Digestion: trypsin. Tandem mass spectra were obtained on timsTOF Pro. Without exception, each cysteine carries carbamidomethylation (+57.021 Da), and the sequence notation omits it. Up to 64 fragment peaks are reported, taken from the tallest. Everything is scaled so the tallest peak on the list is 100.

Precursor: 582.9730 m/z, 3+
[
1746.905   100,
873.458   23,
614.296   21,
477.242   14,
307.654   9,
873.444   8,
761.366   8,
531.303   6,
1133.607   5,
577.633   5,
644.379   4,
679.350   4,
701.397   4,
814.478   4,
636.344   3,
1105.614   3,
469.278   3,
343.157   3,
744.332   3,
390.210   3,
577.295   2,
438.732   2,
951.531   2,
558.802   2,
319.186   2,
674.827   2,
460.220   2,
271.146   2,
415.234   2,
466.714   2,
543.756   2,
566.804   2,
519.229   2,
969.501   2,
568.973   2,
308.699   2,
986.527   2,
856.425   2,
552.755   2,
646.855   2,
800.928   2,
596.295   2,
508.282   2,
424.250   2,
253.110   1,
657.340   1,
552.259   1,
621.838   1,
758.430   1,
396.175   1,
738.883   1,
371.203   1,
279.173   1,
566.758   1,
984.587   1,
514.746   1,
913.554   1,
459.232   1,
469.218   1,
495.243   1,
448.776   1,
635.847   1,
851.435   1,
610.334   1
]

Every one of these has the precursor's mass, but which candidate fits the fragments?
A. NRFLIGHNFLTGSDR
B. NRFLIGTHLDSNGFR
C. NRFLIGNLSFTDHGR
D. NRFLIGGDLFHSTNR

The answer is D.

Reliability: 99%
Peak assignments: 390.210 -> y3; 477.242 -> y4; 614.296 -> y5; 307.654 -> y5 2+; 761.366 -> y6; 495.243 -> y8 2+; 552.259 -> y10 2+; 738.883 -> y13 2+; 271.146 -> b2; 531.303 -> b4; 644.379 -> b5; 701.397 -> b6; 758.430 -> b7; 873.458 -> b8; 986.527 -> b9; 1133.607 -> b10; 635.847 -> b11 2+; 679.350 -> b12 2+; 459.232 -> y4-H2O; 460.220 -> y4-NH3; 596.295 -> y5-H2O; 744.332 -> y6-NH3; 514.746 -> y9-H2O 2+; 543.756 -> y10-NH3 2+; 371.203 -> b7-NH3 2+; 856.425 -> b8-NH3; 969.501 -> b9-NH3; 558.802 -> b10-NH3 2+; 1105.614 -> a10; 577.295 -> p-NH3 3+; 1746.905 -> p